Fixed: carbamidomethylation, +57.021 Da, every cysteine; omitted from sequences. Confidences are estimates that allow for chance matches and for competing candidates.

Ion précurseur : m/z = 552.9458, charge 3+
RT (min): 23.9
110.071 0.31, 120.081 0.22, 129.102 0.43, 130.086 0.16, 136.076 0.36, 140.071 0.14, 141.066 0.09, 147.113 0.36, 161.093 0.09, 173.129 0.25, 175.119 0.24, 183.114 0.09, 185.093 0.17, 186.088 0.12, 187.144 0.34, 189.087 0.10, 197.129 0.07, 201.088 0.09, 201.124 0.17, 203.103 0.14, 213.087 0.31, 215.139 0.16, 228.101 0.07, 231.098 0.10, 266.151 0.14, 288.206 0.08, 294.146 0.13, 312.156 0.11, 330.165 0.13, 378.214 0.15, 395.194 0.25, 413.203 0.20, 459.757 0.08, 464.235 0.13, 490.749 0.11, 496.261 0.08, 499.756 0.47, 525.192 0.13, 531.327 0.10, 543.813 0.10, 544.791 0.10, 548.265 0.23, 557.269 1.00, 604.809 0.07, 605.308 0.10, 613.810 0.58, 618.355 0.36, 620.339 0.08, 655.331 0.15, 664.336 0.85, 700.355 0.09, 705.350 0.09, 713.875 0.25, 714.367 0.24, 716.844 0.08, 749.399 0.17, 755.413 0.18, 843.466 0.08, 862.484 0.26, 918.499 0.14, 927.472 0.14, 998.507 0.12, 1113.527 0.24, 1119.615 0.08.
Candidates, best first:
1. ETVTLDAGDHSLSGVR, very high
Modified residues: none
Monoisotopic mass: 1655.8115 Da
Residues whose order the peaks leave open: E1-T2, G8-D9, L12-V15
Interpreted peaks: y11^2 = 557.269; y13^2 = 664.336; y12^2 = 613.810; y10^2 = 499.756; y6 = 618.355; internal-TL-28 = 187.144; immonium H = 110.071; b2-18 = 213.087; internal-TV-28 = 173.129; y14^2 = 713.875; y11 = 1113.527; y1 = 175.119; y11-18^2 = 548.265; b4-18 = 413.203; y7 = 755.413; internal-TV = 201.124; internal-TL = 215.139; y7^2 = 378.214; y13-18^2 = 655.331; y9 = 927.472; a2 = 203.103; y9^2 = 464.235; b3 = 330.165; y10 = 998.507; y10-18^2 = 490.749; b3-18 = 312.156; y5 = 531.327; b2 = 231.098; y12-17^2 = 605.308; y14-17^2 = 705.350; internal-TV-18 = 183.114; internal-TL-18 = 197.129; y12-18^2 = 604.809

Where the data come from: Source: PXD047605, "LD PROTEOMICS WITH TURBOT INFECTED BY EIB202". Sample species: Scophthalmus maximus. Proteolysis was carried out with trypsin. Note that the data were acquired on Q Exactive HF with HCD fragmentation.